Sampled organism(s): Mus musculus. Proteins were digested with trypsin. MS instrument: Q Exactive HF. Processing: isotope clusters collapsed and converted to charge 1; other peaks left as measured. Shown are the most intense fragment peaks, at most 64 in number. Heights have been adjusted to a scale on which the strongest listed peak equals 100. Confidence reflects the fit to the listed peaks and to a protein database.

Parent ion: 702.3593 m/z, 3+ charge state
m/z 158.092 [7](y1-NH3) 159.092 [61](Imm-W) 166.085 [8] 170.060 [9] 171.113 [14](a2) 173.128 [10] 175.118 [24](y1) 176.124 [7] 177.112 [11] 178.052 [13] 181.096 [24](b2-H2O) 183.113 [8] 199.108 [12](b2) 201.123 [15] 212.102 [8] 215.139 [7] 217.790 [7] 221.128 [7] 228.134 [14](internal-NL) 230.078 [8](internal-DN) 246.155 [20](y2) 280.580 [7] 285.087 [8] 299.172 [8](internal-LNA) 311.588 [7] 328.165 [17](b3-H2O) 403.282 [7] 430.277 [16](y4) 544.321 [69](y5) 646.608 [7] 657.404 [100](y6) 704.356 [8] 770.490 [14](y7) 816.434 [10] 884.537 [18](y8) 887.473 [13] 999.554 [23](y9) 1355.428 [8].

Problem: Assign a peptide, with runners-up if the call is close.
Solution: PTFPTTTSSWDNLLNALAR
Confidence: 99%
Alternative assignments: none in contention

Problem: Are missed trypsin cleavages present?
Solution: There are none.

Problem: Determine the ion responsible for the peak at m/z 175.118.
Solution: m/z 175.118 is y1: the last residue (R), charge 1+.